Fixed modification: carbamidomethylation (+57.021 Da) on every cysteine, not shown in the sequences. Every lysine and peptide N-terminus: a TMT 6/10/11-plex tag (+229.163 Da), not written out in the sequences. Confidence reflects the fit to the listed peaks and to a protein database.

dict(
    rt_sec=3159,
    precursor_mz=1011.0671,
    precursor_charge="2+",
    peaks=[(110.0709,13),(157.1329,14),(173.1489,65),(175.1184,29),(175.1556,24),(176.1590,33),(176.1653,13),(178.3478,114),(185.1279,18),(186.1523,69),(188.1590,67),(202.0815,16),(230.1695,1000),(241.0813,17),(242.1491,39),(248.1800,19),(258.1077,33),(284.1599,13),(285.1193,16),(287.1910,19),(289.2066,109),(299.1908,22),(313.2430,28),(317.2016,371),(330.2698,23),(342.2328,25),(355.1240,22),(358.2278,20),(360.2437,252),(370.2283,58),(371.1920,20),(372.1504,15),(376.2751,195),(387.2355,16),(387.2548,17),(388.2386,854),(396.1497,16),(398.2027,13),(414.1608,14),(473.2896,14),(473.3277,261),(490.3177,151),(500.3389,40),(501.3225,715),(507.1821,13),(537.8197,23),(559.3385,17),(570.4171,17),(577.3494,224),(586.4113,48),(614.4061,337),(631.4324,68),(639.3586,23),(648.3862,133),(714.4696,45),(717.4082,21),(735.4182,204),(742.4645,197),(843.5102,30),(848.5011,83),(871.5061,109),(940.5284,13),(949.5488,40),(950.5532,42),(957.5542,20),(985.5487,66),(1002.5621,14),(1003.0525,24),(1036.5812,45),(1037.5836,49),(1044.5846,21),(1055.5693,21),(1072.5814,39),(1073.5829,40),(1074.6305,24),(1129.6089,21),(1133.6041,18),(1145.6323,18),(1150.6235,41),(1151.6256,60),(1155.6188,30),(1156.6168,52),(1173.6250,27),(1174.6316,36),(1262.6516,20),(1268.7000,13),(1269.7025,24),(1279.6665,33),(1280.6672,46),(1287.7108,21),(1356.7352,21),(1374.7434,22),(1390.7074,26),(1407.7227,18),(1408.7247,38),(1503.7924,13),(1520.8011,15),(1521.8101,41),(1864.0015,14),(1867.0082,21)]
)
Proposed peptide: SAILQENSTLSASNK
Reliability: 0.99
Other contenders: none close
Elemental formula: C80[13C]8H151N21[15N]2O30; Monoisotopic mass: 2020.1206 Da; Precursor error: -0.5 ppm; Explained intensity: 82%; Bonds covered: 14 of 14; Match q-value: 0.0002
Fragment matches:
ion	m/z
int(AI-CO)	157.1329
int(AI)	185.1279
int(NS)	202.0815
whole tag	230.1695
int(LQ)	242.1491
int(QE)	258.1077
a1	289.2066
b1	317.2016
a2	360.2437
b2-H2O	370.2283
int(LQE)	371.1920
int(QEN)	372.1504
y1	376.2751
b2	388.2386
y2-NH3	473.2896
a3	473.3277
y2	490.3177
b3	501.3225
y3-H2O	559.3385
y3	577.3494
a4	586.4113
b4	614.4061
y4	648.3862
a5	714.4696
y5-H2O	717.4082
y5	735.4182
b5	742.4645
a6	843.5102
y6	848.5011
b6	871.5061
y7	949.5488
y7 isotope	950.5532
a7	957.5542
b7	985.5487
y8	1036.5812
y8 isotope	1037.5836
a8	1044.5846
b8	1072.5814
b8 isotope	1073.5829
y9-NH3	1133.6041
a9	1145.6323
y9	1150.6235
b9-H2O	1155.6188
b9	1173.6250
b9 isotope	1174.6316
b10-H2O	1268.7000
y10	1279.6665
y10 isotope	1280.6672
y11-NH3	1390.7074
y11	1407.7227
y12-NH3	1503.7924
y12	1520.8011

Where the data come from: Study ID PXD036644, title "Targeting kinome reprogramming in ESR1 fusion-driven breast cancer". Species listed for the study: Homo sapiens and Mus musculus. The sample: material: patient-derived xenograft tumor; clinical group: ER-positive breast cancer; fraction: 05. For digestion, trypsin was used. MS instrument: LTQ Orbitrap | fragmentation: HCD.